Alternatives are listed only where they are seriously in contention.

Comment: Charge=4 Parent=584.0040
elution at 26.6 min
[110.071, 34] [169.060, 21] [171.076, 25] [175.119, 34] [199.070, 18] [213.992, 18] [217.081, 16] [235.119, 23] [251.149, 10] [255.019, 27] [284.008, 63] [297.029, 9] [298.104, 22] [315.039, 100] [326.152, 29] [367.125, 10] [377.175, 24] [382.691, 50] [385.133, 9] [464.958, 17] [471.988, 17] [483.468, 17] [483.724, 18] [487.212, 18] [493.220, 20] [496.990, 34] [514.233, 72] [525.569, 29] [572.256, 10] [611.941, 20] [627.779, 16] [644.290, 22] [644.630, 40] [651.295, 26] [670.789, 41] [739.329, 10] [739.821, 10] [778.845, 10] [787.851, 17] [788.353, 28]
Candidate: EGESPTASPHSSATDDLHHSDR
P(correct): 0.90
Mods: none | Chemical formula: C93H141N31O40 | Precursor error: -3.6 ppm | Intensity explained: 61% | Backbone bonds with an ion: 10 of 21 | Protein: E3 ubiquitin-protein ligase RNF220 (RNF220, Q5VTB9) | Residues: 279-300 | Order not fixed by the main ion series: E1-S4, T6-S8, S11-D16, S20-D21
Annotated peaks:
[110.071, 34][immonium H] [169.060, 21][b2-H2O] [171.076, 25][?] [175.119, 34][y1] [199.070, 18][ES-H2O internal] [213.992, 18][?] [217.081, 16][ES internal] [235.119, 23][PH internal] [251.149, 10][LH internal] [255.019, 27][?] [284.008, 63][?] [297.029, 9][?] [298.104, 22][b3-H2O] [315.039, 100][?] [326.152, 29][y5++] [367.125, 10][?] [377.175, 24][y3] [382.691, 50][y6++] [385.133, 9][b4-H2O] [464.958, 17][?] [471.988, 17][?] [483.468, 17][?] [483.724, 18][?] [487.212, 18][?] [493.220, 20][y13+++] [496.990, 34][?] [514.233, 72][y4] [525.569, 29][y14+++] [572.256, 10][?] [611.941, 20][y17+++] [627.779, 16][?] [644.290, 22][y18+++] [644.630, 40][y18+++ isotope] [651.295, 26][y5] [670.789, 41][y12++] [739.329, 10][y13++] [739.821, 10][?] [778.845, 10][y14-H2O++] [787.851, 17][y14++] [788.353, 28][y14++ isotope]

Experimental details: organism=Homo sapiens. Proteins were cut into peptides with trypsin. Spectra were acquired by HCD fragmentation.